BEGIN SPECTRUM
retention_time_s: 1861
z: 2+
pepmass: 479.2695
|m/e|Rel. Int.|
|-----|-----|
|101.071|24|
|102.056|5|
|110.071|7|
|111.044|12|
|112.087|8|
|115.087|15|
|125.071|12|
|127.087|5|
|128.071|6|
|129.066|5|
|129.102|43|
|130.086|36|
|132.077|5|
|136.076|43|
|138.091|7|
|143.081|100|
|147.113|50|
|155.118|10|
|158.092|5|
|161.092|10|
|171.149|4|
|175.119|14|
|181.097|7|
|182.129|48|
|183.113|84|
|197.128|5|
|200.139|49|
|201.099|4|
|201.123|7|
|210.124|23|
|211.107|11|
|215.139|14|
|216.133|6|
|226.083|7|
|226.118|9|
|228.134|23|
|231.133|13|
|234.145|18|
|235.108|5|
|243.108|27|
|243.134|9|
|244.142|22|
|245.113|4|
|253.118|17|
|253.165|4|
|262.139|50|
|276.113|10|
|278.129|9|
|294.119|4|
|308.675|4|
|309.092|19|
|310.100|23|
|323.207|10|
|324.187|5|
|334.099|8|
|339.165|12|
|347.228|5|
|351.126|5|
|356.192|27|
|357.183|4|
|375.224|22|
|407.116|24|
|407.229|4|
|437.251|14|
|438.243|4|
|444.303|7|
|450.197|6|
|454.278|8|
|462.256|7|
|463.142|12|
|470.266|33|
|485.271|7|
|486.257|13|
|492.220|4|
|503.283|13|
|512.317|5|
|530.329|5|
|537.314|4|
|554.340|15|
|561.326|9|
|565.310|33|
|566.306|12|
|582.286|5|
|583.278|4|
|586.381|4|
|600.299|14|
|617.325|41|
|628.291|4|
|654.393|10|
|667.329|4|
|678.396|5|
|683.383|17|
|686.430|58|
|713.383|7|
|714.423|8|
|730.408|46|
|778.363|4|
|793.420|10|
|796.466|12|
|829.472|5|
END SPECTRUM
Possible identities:
1. QVLENVQK (75%)
Precursor neutral mass: 956.524 Da
Identified fragments:
y1 +K	147.11
y5	617.33
y6 +L	730.41
y7 +V	829.47
b2 +QV	228.13
y1-18	129.10
y1-17	130.09
y5-17	600.30
y6-17	713.38
b2-18	210.12
b2-17	211.11
b3-18	323.21
b7-18	793.42
a1	101.07
a2	200.14
E immonium	102.06

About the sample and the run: The origin of the sample is Drosophila melanogaster. Digestion protease: trypsin. Mass spectrometer Q Exactive, fragmentation HCD.